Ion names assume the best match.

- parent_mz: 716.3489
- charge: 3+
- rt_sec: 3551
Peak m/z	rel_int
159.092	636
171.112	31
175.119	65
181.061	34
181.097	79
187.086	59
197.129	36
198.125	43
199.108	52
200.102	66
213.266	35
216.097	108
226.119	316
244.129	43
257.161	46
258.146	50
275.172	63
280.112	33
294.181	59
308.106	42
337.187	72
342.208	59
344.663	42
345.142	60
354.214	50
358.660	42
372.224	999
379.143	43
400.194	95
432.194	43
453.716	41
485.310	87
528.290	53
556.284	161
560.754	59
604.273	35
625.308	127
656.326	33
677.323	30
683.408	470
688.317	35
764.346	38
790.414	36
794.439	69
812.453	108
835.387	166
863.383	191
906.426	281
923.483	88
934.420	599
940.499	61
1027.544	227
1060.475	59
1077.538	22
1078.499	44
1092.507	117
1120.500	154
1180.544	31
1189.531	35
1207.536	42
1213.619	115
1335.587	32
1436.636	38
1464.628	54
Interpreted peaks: [(275.172, "y2 +QK"), (372.224, "y3 +P"), (485.310, "y4 +L"), (683.408, "y6 +PT"), (342.208, "y6++"), (812.453, "y7 +E"), (1027.544, "y9 +SQ"), (1213.619, "y10 +W"), (400.194, "b4"), (556.284, "b6 +GV"), (358.660, "b7++ +C[Carbamidomethyl]"), (863.383, "b8 +F"), (432.194, "b8++"), (934.420, "b9 +A"), (1120.500, "b10 +W"), (560.754, "b10++"), (1207.536, "b11 +S"), (604.273, "b11++"), (1335.587, "b12 +Q"), (1464.628, "b13 +E"), (257.161, "y2-H2O"), (258.146, "y2-NH3"), (354.214, "y3-H2O"), (794.439, "y7-H2O"), (923.483, "y8-NH3"), (1189.531, "b11-H2O"), (528.290, "a6"), (835.387, "a8"), (906.426, "a9"), (1092.507, "a10"), (1436.636, "a13"), (171.112, "internal PT-CO"), (181.097, "internal PT-H2O"), (198.125, "internal PQ-CO"), (199.108, "internal PT"), (216.097, "internal SQ"), (226.119, "internal PQ"), (280.112, "internal C[Carbamidomethyl]F-CO"), (308.106, "internal C[Carbamidomethyl]F"), (345.142, "internal SQE"), (379.143, "internal C[Carbamidomethyl]FA"), (159.092, "immonium W")]
Best candidate: ARGDGVC[Carbamidomethyl]FAWSQEPTLPQK
How sure: confident, 99%
Formula: C94H143N27O29S; Precursor mass error: -0.8 ppm; Share of listed intensity explained: 85%; Bonds covered: 12 of 18; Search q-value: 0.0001; Protein match: Reelin (DPMN_004902, A0A9D4RW06); Residues: 305-323; Taxon: Dreissena polymorpha; Stretches of unproven order: A1-D4, G5-V6, P14-T15, Q18-K19

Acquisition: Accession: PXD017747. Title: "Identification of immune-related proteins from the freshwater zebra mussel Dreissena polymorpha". The origin of the sample is Dreissena polymorpha. Protein digestion was performed with trypsin. Mass spectrometer used: Q Exactive HF.